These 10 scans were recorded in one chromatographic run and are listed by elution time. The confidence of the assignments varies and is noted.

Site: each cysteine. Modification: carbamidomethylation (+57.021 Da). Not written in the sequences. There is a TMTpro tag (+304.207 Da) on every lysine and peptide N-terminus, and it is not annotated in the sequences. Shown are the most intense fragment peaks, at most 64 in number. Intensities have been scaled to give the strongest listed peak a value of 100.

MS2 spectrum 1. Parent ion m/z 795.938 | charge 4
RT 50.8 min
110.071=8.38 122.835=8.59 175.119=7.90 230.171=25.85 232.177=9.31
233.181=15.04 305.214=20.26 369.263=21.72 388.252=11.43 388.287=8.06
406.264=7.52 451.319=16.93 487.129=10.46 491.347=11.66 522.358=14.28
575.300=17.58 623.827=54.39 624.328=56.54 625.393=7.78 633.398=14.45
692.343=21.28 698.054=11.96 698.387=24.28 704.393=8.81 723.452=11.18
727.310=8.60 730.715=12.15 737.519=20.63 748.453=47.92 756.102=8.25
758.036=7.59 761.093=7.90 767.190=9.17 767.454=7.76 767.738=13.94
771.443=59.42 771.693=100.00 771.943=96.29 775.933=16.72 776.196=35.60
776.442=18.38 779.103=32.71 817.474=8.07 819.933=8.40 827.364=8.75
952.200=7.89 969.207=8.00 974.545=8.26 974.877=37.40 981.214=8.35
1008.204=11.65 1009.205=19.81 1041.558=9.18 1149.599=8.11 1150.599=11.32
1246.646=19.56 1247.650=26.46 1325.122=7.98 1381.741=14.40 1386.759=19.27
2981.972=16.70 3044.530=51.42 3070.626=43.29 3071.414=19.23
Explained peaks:
  451.32 y1
  522.36 y2
  748.45 y4
  692.34 b3
  756.10 b12^3
  817.47 y5-H3PO4
  625.39 y6-H3PO4^2
  723.45 y8-H3PO4^2
  406.26 a1
  771.44 prec-H3PO4^4
  305.21 tag ion
  771.69 prec-H3PO4^4 13C
  771.94 prec-H3PO4^4 13C2
ID: EEEPEAEKSPVKS[+79.9663]PEAK
P(correct): 90%
Modifications: phosphorylation on S13
Matched intensity: 32%
Backbone bonds with an ion: 5 of 16
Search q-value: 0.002
Protein: Neurofilament medium polypeptide (Nefm, P08553)

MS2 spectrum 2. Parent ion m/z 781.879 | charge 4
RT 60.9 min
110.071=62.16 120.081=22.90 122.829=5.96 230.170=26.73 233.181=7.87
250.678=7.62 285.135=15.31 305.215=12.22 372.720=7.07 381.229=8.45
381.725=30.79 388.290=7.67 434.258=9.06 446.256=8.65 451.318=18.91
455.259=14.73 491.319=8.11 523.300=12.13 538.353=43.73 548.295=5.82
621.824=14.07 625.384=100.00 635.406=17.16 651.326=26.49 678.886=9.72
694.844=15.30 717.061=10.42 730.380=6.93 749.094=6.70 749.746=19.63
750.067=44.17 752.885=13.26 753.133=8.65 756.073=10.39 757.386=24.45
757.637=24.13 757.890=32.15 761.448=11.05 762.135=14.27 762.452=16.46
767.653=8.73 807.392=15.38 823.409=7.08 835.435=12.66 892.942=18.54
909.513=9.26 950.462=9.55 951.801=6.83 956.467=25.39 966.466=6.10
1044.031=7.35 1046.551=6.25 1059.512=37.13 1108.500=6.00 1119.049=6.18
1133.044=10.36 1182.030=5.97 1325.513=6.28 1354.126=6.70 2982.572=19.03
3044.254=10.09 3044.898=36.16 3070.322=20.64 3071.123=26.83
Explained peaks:
  451.32 y1
  538.35 y2
  625.38 y3
  381.73 y4^2
  909.51 y5
  455.26 y5^2
  621.82 y8^2
  434.26 b1
  548.30 b2
  823.41 b5
  678.89 b7^2
  1108.50 b14^2
  1182.03 b15^2
  372.72 y4-H2O^2
  446.26 y5-H2O^2
  835.44 b10-H3PO4^2
  892.94 b11-H3PO4^2
  1059.51 b14-H3PO4^2
  1133.04 b15-H3PO4^2
  757.39 prec-H3PO4^4
  285.14 internal-FH
  110.07 immonium H
  120.08 immonium F
  305.22 tag ion
  757.64 prec-H3PO4^4 13C
  757.89 prec-H3PO4^4 13C2
ID: ENTSSTKS[+79.9663]EDDFADFHSSK
P(correct): 90%
Also possible: ENTSST[+79.9663]KSEDDFADFHSSK, probability 5%
Too few site-determining ions to place the modification firmly.
Modifications: phosphorylation on S8
Matched intensity: 52%
Backbone bonds with an ion: 10 of 18
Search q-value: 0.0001
Protein: Synergin gamma (Synrg, Q5SV85)

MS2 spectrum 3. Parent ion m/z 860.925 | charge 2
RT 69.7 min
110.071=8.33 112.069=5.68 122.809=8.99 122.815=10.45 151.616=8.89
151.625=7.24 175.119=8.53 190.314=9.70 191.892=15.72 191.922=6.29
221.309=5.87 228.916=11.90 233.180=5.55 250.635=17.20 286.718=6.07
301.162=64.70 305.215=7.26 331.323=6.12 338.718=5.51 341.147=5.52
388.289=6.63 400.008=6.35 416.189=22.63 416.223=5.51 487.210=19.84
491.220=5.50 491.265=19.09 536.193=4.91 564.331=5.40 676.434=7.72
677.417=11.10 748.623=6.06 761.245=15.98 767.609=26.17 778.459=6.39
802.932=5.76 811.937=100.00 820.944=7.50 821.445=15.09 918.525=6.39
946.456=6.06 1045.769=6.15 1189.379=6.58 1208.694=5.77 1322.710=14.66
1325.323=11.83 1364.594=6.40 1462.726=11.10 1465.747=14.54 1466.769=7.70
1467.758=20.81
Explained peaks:
  175.12 y1
  564.33 b3
  677.42 b4
  778.46 b5
  1322.71 b11
  301.16 y3-H3PO4
  416.19 y4-H3PO4
  946.46 y10-H3PO4
  918.53 b7-H2O
  811.94 prec-H3PO4^2
  305.22 tag ion
ID: TASLTSAASIDGS[+79.9663]R
P(correct): 90%
Modifications: phosphorylation on S13
Matched intensity: 39%
Backbone bonds with an ion: 5 of 13
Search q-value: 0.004
Protein: Protein NDRG2 (Ndrg2, Q9QYG0)

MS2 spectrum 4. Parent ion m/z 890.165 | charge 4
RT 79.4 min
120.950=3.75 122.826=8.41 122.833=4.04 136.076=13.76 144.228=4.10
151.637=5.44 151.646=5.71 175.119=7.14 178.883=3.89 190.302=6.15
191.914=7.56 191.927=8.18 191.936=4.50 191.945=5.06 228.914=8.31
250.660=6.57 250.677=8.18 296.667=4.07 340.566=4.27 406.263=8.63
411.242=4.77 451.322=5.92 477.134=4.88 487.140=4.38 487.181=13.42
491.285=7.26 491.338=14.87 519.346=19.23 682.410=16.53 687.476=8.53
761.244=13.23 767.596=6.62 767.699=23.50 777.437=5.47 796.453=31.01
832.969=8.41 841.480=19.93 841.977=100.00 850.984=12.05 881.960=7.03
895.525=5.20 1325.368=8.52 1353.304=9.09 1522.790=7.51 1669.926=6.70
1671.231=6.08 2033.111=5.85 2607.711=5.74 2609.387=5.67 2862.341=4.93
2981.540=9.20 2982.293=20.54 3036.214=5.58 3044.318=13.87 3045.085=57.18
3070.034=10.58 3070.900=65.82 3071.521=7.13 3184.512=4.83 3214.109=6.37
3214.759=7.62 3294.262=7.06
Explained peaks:
  175.12 y1
  411.24 y3
  406.26 b1
  519.35 b2
  682.41 b3
  796.45 b4
  895.53 b5
  777.44 y7-CH4SO
  136.08 immonium Y
ID: TLYNVEEEDNTPSTHFS[+79.9663]PPSSPSM[+15.9949]VVHR
P(correct): 25%
Also possible: TLYNVEEEDNTPSTHFSPPSS[+79.9663]PSM[+15.9949]VVHR, probability 20%; TLYNVEEEDNT[+79.9663]PSTHFSPPSSPSM[+15.9949]VVHR, probability 15%; TLYNVEEEDNTPS[+79.9663]THFSPPSSPSM[+15.9949]VVHR, probability 10%; none of these, probability 30%
Too few site-determining ions to place the modification firmly.

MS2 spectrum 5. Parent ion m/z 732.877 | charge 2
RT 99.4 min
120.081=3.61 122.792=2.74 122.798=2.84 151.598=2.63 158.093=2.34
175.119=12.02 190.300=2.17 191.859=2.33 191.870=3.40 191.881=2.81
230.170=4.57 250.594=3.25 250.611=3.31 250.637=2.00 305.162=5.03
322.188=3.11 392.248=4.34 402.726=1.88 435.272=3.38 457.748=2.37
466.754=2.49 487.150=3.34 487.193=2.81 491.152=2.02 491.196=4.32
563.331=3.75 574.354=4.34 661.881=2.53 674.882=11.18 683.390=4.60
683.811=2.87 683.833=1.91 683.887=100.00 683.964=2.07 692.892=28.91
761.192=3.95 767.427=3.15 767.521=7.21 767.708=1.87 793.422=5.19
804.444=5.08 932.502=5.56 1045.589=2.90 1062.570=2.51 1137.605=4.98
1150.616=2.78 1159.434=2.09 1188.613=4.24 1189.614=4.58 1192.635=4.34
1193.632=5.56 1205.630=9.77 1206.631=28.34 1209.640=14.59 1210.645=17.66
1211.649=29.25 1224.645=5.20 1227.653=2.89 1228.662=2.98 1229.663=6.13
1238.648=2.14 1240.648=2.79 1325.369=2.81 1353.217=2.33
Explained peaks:
  175.12 y1
  322.19 y2
  435.27 y3
  563.33 y4
  793.42 y6
  392.25 b1
  158.09 y1-NH3
  305.16 y2-NH3
  574.35 b3-H3PO4
  804.44 b5-H3PO4
  932.50 b6-H3PO4
  1045.59 b7-H3PO4
  683.89 prec-H3PO4^2
  120.08 immonium F
ID: SLS[+79.9663]TEQLFR
P(correct): 98%
Modifications: phosphorylation on S3
Matched intensity: 37%
Backbone bonds with an ion: 6 of 8
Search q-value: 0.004
Protein: Armadillo repeat-containing protein 8 (Armc8, Q9DBR3)

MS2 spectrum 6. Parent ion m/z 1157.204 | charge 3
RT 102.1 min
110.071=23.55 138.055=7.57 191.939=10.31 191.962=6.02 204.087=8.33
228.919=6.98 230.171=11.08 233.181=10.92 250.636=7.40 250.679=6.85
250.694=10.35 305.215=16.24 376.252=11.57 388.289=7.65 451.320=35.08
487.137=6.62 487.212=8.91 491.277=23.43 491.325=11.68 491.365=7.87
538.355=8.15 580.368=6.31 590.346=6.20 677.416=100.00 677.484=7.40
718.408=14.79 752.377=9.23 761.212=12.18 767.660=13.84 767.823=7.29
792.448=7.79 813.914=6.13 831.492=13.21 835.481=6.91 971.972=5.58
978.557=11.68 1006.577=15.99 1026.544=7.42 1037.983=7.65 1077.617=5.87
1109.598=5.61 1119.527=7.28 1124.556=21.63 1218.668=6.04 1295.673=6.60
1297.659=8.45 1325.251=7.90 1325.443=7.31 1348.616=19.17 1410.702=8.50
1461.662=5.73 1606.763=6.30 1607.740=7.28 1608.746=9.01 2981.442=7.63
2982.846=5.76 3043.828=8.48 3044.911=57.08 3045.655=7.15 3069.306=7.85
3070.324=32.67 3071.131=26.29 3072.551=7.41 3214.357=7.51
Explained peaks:
  451.32 y1
  580.37 y2
  677.42 y3
  792.45 y4
  1026.54 y6
  1297.66 y9
  376.25 b1
  491.28 b2
  590.35 b3
  718.41 b4
  831.49 b5
  978.56 b6
  1109.60 b7
  1295.67 b9
  1410.70 b10
  752.38 y11-H3PO4^2
  1037.98 b16-H3PO4^2
  1124.56 prec-H3PO4^3
  110.07 immonium H
  305.22 tag ion
ID: ADVQLFMADDAYSHHS[+79.9663]GVDYADPEK
P(correct): 90%
Also possible: ADVQLFMADDAYS[+79.9663]HHSGVDYADPEK, probability 10%
Too few site-determining ions to place the modification firmly.
Modifications: phosphorylation on S16
Matched intensity: 43%
Backbone bonds with an ion: 15 of 24
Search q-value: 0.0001

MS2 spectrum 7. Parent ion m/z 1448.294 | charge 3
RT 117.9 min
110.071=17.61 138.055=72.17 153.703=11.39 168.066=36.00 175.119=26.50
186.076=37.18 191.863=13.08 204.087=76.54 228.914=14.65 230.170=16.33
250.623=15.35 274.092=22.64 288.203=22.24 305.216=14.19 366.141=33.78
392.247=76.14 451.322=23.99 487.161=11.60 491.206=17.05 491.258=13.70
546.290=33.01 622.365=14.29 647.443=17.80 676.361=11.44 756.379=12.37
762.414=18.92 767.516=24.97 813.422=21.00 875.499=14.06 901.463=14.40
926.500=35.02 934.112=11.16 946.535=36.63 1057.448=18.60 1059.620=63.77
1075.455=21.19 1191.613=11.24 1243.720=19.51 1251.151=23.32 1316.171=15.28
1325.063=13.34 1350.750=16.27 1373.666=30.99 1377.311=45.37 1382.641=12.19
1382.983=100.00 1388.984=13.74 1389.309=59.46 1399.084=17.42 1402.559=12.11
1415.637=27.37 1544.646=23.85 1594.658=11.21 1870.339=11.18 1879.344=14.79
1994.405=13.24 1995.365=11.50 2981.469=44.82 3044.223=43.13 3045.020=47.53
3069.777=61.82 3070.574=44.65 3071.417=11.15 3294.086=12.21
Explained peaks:
  175.12 y1
  288.20 y2
  546.29 y4
  392.25 b1
  762.41 b4
  875.50 b5
  946.54 b6
  1059.62 b7
  1350.75 b10
  1251.15 b21^2
  1075.46 y9-H3PO4
  1415.64 prec-H3PO4^3
  110.07 immonium H
  305.22 tag ion
ID: SPLCLALPGHPGALEGRPEEDEDT[+79.9663]EDSEES[+79.9663]DEELR
P(correct): 50%
Also possible: SPLCLALPGHPGALEGRPEEDEDT[+79.9663]EDS[+79.9663]EESDEELR, probability 35%; none of these, probability 15%
Too few site-determining ions to place the modification firmly.
Protein: Serine/threonine-protein kinase LMTK1 (Aatk, Q80YE4)

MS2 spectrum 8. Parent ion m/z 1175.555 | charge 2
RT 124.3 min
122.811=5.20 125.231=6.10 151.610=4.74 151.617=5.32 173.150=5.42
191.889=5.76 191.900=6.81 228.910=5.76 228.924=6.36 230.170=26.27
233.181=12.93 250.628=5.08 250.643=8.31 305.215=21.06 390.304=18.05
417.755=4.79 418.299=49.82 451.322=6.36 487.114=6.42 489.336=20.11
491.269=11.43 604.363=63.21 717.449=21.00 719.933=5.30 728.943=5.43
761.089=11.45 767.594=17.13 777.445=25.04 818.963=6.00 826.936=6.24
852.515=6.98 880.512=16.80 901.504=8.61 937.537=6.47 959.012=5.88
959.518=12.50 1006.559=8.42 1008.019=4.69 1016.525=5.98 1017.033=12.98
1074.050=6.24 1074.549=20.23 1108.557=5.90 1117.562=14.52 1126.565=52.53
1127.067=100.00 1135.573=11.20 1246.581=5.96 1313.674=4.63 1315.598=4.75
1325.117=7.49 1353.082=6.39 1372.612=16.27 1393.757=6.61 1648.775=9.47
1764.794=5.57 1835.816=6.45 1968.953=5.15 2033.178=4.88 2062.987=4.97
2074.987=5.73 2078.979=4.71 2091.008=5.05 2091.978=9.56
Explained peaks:
  1246.58 y8
  418.30 b1
  489.34 b2
  604.36 b3
  717.45 b4
  880.51 b5
  937.54 b6
  1315.60 y9-H3PO4
  1372.61 y10-H3PO4
  1648.78 y12-H3PO4
  1006.56 b7-H3PO4
  719.93 b8-H3PO4^2
  777.45 b9-H3PO4^2
  901.50 b11-H3PO4^2
  959.01 b12-H3PO4^2
  1016.53 b13-H3PO4^2
  1074.05 b14-H3PO4^2
  390.30 a1
  852.52 a5
  1126.57 prec-H3PO4^2
  305.22 tag ion
  959.52 b12-H3PO4^2 13C
  1017.03 b13-H3PO4^2 13C
  1127.07 prec-H3PO4^2 13C
ID: LADLYGS[+79.9663]KDTFDDDS
P(correct): 99%
Modifications: phosphorylation on S7
Matched intensity: 62%
Backbone bonds with an ion: 7 of 14
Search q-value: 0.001
Protein: Cadherin-11 (Cdh11, P55288)

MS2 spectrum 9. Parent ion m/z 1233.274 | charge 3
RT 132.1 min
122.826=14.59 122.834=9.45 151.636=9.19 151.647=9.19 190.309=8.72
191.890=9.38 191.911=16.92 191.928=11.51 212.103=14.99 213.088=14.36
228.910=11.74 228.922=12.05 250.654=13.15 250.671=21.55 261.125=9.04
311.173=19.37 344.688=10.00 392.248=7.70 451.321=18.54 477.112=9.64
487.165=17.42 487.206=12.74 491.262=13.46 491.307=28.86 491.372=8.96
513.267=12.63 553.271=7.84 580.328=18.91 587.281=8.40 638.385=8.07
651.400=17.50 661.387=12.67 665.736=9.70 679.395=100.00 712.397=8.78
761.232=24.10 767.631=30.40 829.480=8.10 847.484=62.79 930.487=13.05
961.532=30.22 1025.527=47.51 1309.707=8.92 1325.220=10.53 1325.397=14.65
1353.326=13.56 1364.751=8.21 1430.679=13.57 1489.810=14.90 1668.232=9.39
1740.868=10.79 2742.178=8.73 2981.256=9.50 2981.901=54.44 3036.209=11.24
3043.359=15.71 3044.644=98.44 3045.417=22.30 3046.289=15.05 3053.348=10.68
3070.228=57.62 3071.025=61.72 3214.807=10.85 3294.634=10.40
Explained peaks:
  451.32 y1
  712.40 y3
  1025.53 y6
  513.27 y6^2
  1430.68 y9
  392.25 b1
  580.33 b3
  679.40 b4
  847.48 b6
  961.53 y6-CH4SO
  661.39 b4-H2O
  829.48 b6-H2O
  651.40 a4
  311.17 internal-PNV
  587.28 internal-PNVFE
ID: STSVPAPYISVT[+79.9663]PDASPNVFEEPESNM[+15.9949]K
P(correct): 35%
Also possible: STSVPAPYIS[+79.9663]VTPDASPNVFEEPESNM[+15.9949]K, probability 35%; STSVPAPYISVTPDAS[+79.9663]PNVFEEPESNM[+15.9949]K, probability 20%
Too few site-determining ions to place the modification firmly.
Protein: E3 ubiquitin-protein ligase MYCBP2 (Mycbp2, Q7TPH6)

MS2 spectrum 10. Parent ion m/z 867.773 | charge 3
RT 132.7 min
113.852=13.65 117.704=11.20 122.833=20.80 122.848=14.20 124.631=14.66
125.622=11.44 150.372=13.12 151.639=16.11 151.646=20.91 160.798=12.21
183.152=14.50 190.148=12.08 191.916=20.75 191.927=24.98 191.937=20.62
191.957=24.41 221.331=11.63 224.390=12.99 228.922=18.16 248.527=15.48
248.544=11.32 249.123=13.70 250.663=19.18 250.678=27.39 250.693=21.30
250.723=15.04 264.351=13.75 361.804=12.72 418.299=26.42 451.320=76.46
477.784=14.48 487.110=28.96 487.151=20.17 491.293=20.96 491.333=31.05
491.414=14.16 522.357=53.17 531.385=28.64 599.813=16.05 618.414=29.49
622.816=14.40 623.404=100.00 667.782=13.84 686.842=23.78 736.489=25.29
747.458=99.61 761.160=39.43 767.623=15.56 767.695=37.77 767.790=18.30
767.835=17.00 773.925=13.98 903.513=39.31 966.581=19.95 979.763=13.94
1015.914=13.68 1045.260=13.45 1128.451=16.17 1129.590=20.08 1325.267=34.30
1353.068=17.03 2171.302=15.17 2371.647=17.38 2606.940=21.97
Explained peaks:
  451.32 y1
  522.36 y2
  623.40 y3
  736.49 y4
  966.58 y6
  418.30 b1
  531.39 b2
  618.41 b3
  747.46 b4
  903.51 b6-H3PO4
ID: LISESS[+79.9663]PM[+15.9949]NEFETLTAK
P(correct): 80%
Also possible: LISES[+79.9663]SPM[+15.9949]NEFETLTAK, probability 20%
Too few site-determining ions to place the modification firmly.
Protein: Kinesin-like protein KIF21A (Kif21a, Q9QXL2)

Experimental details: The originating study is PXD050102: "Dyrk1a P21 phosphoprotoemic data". The sample was taken from Mus musculus. Experimental condition: material: whole brain; time: postnatal day 21; extract: phosphopeptide immunoaffinity enrichment. Protease used: trypsin. Instrument and fragmentation method: Orbitrap Fusion, HCD.